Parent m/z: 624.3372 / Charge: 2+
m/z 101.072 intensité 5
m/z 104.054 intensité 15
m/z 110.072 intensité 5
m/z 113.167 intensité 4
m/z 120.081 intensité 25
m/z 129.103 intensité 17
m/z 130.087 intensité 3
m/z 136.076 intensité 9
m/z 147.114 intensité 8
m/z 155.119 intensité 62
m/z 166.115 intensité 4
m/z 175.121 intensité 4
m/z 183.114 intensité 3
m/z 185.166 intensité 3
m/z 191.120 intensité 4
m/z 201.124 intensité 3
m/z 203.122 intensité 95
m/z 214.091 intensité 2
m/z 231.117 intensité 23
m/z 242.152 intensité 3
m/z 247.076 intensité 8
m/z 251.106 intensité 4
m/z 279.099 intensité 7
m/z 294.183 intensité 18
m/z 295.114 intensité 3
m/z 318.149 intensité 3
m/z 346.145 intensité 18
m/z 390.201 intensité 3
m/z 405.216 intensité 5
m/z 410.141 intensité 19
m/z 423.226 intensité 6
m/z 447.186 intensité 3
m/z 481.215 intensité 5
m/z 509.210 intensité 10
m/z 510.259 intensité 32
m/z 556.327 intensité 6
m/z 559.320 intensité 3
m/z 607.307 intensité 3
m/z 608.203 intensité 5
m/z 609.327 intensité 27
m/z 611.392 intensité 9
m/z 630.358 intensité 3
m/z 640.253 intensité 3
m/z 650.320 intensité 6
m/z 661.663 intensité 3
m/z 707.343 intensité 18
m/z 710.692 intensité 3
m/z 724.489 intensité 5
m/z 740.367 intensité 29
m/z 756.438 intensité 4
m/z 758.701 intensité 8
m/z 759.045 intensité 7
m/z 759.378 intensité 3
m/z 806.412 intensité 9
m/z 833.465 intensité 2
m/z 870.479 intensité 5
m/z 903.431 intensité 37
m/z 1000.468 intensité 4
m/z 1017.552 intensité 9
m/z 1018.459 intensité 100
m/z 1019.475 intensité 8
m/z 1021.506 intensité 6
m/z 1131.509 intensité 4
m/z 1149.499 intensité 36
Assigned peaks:
ion	m/z
y1	175.121
y5	556.327
y7	756.438
y8	870.479
y9	1017.552
b2	231.117
a2	203.122
M immonium	104.054
F immonium	120.081
Best hit: MVFNSLGNPLR
Conf.: confident, 99%
Calculated mass: 1246.6492 Da; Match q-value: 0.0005; Source protein: Major facilitator super MFS 1 (DEACI_2401, A0A8S0VX97); Protein positions: 343-353; Observed mass: 1246.660 Da; Residues whose order the peaks leave open: M1-V2, S5-L6, G7-L10
Further peaks fit a co-eluting peptide: VMDYMVSEFK (2+), giving y1 147.114, y2 294.183, b3 346.145, y3 423.226, b4 509.210, y4 510.259, y5 609.327, b5 640.253, y6 740.367, y7 903.431, y8 1018.459, y9 1149.499

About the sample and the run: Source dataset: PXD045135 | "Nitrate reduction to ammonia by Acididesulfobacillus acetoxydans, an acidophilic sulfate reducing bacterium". The sample is from Acididesulfobacillus acetoxydans. The protein sample was treated with trypsin for digestion. Peptides were fragmented with HCD and the spectra were recorded on Orbitrap Exploris 480.